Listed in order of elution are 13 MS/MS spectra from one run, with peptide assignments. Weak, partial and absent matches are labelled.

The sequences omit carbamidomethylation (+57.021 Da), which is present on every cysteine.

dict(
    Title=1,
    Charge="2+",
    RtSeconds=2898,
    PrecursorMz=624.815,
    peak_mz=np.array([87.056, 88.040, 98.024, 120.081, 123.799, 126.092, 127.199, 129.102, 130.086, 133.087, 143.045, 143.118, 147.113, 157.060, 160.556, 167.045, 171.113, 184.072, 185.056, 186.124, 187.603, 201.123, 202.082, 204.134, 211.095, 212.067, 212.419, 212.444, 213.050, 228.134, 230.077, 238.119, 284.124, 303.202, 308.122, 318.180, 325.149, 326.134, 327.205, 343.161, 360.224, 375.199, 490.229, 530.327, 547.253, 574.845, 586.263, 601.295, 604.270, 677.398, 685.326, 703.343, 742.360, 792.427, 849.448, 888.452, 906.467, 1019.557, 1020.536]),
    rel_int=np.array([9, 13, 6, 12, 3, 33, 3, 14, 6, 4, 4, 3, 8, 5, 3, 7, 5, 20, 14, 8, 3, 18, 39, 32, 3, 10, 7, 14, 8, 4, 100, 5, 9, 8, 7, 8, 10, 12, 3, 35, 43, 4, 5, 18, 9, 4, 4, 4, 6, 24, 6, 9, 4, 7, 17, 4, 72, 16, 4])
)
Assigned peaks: y_1+ +K = 147.113, y_2+ +G = 204.134, y_3+ +V = 303.202, y_4+ +G = 360.224, y_5+ +K[+42.0106] = 530.327, y_6+ +F = 677.398, y_7+ +D = 792.427, y_8+ +G = 849.448, y_9+ +G = 906.467, y_10+ +L = 1019.557, b_2+ +ND = 230.077, b_3+ +L = 343.161, y_1-H2O+ = 129.102, y_1-NH3+ = 130.086, y_2-H2O+ = 186.124, y_9-H2O+ = 888.452, b_2-H2O+ = 212.067, b_2-NH3+ = 213.050, b_3-H2O+ = 325.149, b_3-NH3+ = 326.134, a_1+ = 87.056, a_2+ = 202.082, int. LG = 171.113, int. K[+42.0106]G = 228.134, int. FK[+42.0106] = 318.180, int. K[+42.0106]GV = 327.205, int. GDFK[+42.0106] = 490.229, Imm-D = 88.040, Imm-F = 120.081, Imm-K(ac)-NH3 = 126.092, Imm-K(ac) = 143.118
Top hit: NDLGGDFK[+42.0106]GVGK
Match confidence: confident, 99%
Share of listed intensity explained: 76%; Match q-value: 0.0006; Protein match: Peroxisomal multifunctional enzyme type 2 (HSD17B4, P51659); Organism: Homo sapiens; Stretches of unproven order: N1-D2

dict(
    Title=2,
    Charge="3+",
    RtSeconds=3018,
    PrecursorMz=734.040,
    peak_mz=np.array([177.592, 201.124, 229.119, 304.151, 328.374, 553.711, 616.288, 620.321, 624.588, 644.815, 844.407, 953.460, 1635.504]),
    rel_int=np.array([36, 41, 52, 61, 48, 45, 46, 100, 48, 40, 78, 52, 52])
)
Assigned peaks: y_6+ = 616.288, y_16++ = 844.407, b_2+ +VE = 229.119, a_2+ = 201.124
Top hit: VELK[+42.0106]GTVRPANDFNPDADAK selected as M+1
Match confidence: tentative, 60%

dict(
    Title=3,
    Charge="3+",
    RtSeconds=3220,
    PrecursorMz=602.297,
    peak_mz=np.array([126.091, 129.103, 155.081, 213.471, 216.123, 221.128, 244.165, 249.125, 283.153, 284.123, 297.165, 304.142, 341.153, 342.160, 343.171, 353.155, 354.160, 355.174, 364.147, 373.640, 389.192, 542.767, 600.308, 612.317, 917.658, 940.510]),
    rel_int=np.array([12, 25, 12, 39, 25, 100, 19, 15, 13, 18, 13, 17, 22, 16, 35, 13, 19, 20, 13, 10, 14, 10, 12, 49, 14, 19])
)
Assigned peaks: y_2+ +PK = 244.165, y_8+ = 940.510, y_11++ +PGE = 612.317, b_2+ +TF = 249.125, b_3+ +D = 364.147, y_1-H2O+ = 129.103, a_2+ = 221.128, int. PGE = 284.123
Top hit: TFDAFPGEPDKELNPK
Match confidence: fairly confident, 90%
Share of listed intensity explained: 45%; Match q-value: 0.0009; Protein match: Aminoacyl tRNA synthase complex-interacting multifunctional protein 1 (AIMP1, Q12904); Organism: Homo sapiens; Stretches of unproven order: T1-F2, A4-F5, P6-E8, P9-N14, P15-K16

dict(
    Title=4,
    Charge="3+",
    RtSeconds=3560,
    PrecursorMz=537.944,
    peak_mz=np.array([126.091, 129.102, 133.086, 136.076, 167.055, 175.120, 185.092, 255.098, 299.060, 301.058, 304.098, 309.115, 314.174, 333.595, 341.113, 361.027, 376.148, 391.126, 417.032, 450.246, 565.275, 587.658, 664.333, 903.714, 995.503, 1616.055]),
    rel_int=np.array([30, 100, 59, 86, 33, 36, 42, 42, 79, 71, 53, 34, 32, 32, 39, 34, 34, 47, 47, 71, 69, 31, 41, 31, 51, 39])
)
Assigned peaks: y_1+ +R = 175.120, y_3+ +FQ = 450.246, y_4+ +D = 565.275, y_5+ +V = 664.333, y_8+ +PYA = 995.503, b_3+ +DPY = 376.148, a_2+ = 185.092, Imm-Y = 136.076
Top hit: DPYLKPYAVDFQR
Match confidence: confident, 99%
Share of listed intensity explained: 34%; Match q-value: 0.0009; Protein match: 1,4-alpha-glucan-branching enzyme (GBE1, Q04446); Organism: Homo sapiens; Stretches of unproven order: D1-Y3, L4-K5, P6-A8, F11-Q12

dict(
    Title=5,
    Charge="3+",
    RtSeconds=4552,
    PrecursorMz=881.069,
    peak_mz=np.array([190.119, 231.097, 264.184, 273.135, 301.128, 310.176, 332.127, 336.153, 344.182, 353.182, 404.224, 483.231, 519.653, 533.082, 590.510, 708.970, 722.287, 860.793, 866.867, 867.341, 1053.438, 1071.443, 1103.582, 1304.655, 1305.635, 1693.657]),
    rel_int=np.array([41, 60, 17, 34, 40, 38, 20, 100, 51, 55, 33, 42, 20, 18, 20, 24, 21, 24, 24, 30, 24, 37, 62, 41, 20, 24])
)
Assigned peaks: y_2+ +YK = 310.176, b_2+ +HY = 301.128, b_6+ = 722.287, b_9+ +YSV = 1071.443, y_8-NH3++ = 483.231, b_7-H2O+ = 867.341, b_9-H2O+ = 1053.438, a_2+ = 273.135, int. MAE = 332.127
Top hit: HYGYNSYSVSNSEK[+42.0106]DIMAEIYK selected as M+1
Match confidence: tentative, 60%

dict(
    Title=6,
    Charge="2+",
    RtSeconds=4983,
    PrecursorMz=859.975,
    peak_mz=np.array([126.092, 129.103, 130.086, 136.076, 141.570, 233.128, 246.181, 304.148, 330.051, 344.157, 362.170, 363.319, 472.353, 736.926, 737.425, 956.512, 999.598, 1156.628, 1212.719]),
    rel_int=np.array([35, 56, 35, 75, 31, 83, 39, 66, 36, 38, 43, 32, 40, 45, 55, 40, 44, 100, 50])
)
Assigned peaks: y_2+ +VK = 246.181, y_4+ +LI = 472.353, y_8+ = 999.598, y_11+ +GGV = 1212.719, y_13++ +PY = 736.926, y_1-H2O+ = 129.103, y_1-NH3+ = 130.086, int. TPY = 362.170, Imm-K(ac)-NH3 = 126.092, Imm-Y = 136.076, y_13++ isotope = 737.425
Top hit: GSTPYGGVK[+42.0106]LEDLIVK selected as M+1
Match confidence: fairly confident, 90%
Share of listed intensity explained: 55%; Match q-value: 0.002; Protein match: Acetyl-CoA acetyltransferase, mitochondrial (ACAT1, P24752); Organism: Homo sapiens; Stretches of unproven order: G1-T3, P4-Y5, G6-V8, K9-D12, V15-K16

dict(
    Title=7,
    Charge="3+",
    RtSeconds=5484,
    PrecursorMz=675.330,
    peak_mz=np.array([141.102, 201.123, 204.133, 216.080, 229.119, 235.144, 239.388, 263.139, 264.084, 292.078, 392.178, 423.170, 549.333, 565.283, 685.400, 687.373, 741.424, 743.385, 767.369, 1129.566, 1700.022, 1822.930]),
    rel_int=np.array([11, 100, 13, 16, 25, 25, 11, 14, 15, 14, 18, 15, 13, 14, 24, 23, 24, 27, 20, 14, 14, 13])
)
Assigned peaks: y_2+ +GK = 204.133, y_7+ = 687.373, y_11+ = 1129.566, y_11++ = 565.283, y_14++ +CMI = 767.369, b_2+ +DI = 229.119, b_3+ +Y = 392.178, a_2+ = 201.123, int. YV-CO = 235.144, int. YV = 263.139, int. CM = 292.078
Top hit: DIYVCMISFAHNVAAQGK
Match confidence: fairly confident, 90%
Share of listed intensity explained: 61%; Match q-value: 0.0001; Protein match: Rab GDP dissociation inhibitor beta (GDI2, P50395); Organism: Homo sapiens; Stretches of unproven order: D1-I2, C5-I7, S8-H11, N12-Q16, G17-K18

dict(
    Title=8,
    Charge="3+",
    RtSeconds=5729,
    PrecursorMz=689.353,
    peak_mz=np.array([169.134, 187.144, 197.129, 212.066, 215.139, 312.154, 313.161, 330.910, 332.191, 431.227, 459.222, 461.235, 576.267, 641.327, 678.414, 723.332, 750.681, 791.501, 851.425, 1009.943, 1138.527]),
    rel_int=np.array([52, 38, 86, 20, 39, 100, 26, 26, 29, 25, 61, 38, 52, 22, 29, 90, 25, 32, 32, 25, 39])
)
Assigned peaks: y_3+ +NAK = 332.191, y_4+ +E = 461.235, y_5+ +D = 576.267, y_6+ +F = 723.332, b_2+ +IT = 215.139, b_2-H2O+ = 197.129, a_2+ = 187.144, int. PVD = 312.154, int. PVDF = 459.222
Top hit: ITLPVDFVTADK[+42.0106]FDENAK selected as M+1
Match confidence: fairly confident, 90%
Share of listed intensity explained: 60%; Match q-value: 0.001; Protein match: Phosphoglycerate kinase 1 (PGK1, P00558); Organism: Homo sapiens; Stretches of unproven order: I1-T2, L3-K12, N16-K18

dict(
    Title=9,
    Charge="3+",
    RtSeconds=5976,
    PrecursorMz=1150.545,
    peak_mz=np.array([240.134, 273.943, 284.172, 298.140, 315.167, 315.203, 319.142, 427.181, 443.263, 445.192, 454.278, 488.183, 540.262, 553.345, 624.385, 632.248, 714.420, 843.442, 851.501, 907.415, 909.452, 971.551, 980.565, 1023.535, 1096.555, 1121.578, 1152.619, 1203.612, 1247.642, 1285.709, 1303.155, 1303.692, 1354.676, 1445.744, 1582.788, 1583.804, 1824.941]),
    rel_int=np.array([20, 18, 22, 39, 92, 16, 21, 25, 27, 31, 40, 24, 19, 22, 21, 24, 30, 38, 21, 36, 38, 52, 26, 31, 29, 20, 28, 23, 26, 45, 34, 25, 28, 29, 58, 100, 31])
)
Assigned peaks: y_3+ +PQA = 315.167, y_4+ +K = 443.263, y_11+ = 1285.709, y_18++ = 1096.555, y_3-NH3+ = 298.140, b_6-NH3+ = 632.248, int. FGN = 319.142, int. PKFEVI = 714.420
Top hit: QMFGNADMNTFPTFK[+42.0106]FEDPKFEVIEKPQA selected as M+1
Match confidence: tentative, 50%

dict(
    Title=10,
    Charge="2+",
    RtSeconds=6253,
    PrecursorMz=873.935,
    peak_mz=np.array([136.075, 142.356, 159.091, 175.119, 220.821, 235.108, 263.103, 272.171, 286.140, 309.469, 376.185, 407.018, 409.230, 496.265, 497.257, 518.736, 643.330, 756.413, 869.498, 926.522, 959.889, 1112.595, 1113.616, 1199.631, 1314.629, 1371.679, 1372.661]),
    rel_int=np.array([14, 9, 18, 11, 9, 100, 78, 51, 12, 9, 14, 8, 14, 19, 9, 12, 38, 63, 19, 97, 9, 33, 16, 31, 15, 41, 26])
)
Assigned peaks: y_1+ +R = 175.119, y_2+ +P = 272.171, y_3+ +H = 409.230, y_4+ +S = 496.265, y_5+ +F = 643.330, y_6+ +L = 756.413, y_7+ +I = 869.498, y_8+ +G = 926.522, y_9+ +W = 1112.595, y_10+ +S = 1199.631, y_12+ +GD = 1371.679, b_2+ +DF = 263.103, b_3+ +L = 376.185, a_2+ = 235.108, int. LGD = 286.140, Imm-W = 159.091
Top hit: DFLGDSWGILFSHPR
Match confidence: confident, 99%
Share of listed intensity explained: 82%; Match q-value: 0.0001; Protein match: Peroxiredoxin-6 (PRDX6, P30041); Organism: Homo sapiens; Stretches of unproven order: D1-F2, G4-D5

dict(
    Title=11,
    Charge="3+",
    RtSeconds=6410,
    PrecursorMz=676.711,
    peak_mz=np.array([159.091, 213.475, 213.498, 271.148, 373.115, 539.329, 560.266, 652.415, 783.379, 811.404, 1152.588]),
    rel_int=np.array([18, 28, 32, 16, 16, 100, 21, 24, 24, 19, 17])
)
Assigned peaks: y_5+ = 539.329, y_6+ +I = 652.415
Top hit: SVQK[+42.0106]LLDAVDTYIPVPAR selected as M+1
Match confidence: tentative, 60%

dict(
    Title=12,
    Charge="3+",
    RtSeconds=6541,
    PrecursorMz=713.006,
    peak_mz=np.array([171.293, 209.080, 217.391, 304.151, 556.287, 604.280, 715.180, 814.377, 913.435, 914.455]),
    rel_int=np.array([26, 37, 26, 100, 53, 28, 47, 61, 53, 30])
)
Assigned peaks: y_4+ = 556.287, y_6+ +EE = 814.377, y_7+ +V = 913.435, b_5+ = 604.280
Top hit: CSSVK[+42.0106]YDVEIVEEYFAR selected as M+1
Match confidence: fairly confident, 90%
Share of listed intensity explained: 42%; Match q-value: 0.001; Protein match: E3 ubiquitin-protein ligase UBR4 (UBR4, Q5T4S7); Organism: Homo sapiens; Stretches of unproven order: C1-K5, Y6-I10, Y14-R17

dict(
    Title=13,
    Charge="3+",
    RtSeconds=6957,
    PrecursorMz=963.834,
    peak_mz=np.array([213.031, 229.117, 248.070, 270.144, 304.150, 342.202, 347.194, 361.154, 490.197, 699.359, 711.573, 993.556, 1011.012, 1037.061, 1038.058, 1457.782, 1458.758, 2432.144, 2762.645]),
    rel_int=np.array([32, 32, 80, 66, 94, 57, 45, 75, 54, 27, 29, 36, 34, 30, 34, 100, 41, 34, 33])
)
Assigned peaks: y_3+ +AEK = 347.194, y_9+ = 993.556, y_13+ = 1457.782, y_18++ = 1037.061, b_2+ +SC = 248.070, b_3+ +L = 361.154, b_4+ +E = 490.197, int. EV = 229.117, int. LEV = 342.202
Top hit: SCLEVLDLFLNQPHMVLSSFVLAEK
Match confidence: fairly confident, 90%
Share of listed intensity explained: 55%; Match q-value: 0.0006; Protein match: Fatty acid synthase (FASN, P49327); Organism: Homo sapiens; Stretches of unproven order: S1-C2, V5-D7, L8-Q12, P13-V16, L17-L22, A23-K25

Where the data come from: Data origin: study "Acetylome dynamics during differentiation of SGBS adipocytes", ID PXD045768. Organism of origin: Homo sapiens. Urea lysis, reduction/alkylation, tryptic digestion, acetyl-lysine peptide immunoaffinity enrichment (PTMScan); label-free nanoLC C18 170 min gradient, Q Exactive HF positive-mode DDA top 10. Sample conditions: strain: SGBS; material: differentiating adipocytes (cells); treatment: adipogenic differentiation; extract: acetyl-lysine immunoaffinity enriched peptides. Digest: trypsin. The peptides were measured on Q Exactive HF.